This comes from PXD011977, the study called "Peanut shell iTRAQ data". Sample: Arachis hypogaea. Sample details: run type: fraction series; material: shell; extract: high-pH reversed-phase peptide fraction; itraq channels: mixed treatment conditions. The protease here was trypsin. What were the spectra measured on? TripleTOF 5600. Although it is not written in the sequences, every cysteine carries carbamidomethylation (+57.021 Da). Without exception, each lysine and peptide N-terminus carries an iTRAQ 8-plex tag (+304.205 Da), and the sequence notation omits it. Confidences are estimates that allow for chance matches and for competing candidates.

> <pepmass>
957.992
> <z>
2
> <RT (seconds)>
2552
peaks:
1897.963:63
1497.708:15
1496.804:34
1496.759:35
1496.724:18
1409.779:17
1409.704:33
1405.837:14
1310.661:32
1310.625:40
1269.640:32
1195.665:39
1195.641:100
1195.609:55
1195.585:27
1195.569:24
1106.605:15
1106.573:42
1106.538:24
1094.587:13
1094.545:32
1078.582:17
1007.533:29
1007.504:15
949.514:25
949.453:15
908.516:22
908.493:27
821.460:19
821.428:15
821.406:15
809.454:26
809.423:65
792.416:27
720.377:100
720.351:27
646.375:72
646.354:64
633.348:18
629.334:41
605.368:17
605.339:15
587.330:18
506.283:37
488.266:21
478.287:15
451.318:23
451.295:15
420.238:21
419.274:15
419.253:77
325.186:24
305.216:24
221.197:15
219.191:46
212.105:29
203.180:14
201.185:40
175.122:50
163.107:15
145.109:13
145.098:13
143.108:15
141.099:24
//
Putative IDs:
#1 NSVDTWVYPNLFR	99%
Modifications: only the fixed ones; Molecular formula: C82[13C]7H131N22[15N]O24; Monoisotopic mass: 1913.9943 Da; Intensity explained: 52%; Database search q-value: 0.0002; Order taken from the database: P9-F12
Peak identities:
m/z 175.122: y1
m/z 212.105: int(PN)
m/z 305.216: intact tag
m/z 325.186: int(PNL)
m/z 419.253: b1
m/z 478.287: a2
m/z 488.266: b2-18
m/z 506.283: b2
m/z 587.330: b3-18
m/z 605.368: b3
m/z 629.334: y5-17
m/z 646.375: y5
m/z 720.377: b4
m/z 792.416: y6-17
m/z 809.423: y6
m/z 821.428: b5
m/z 908.493: y7
m/z 949.514: precursor-17(2+)
m/z 1007.504: b6
m/z 1078.582: a7
m/z 1094.587: y8
m/z 1106.573: b7
m/z 1195.641: y9
m/z 1269.640: b8
m/z 1310.661: y10
m/z 1409.704: y11
m/z 1496.759: y12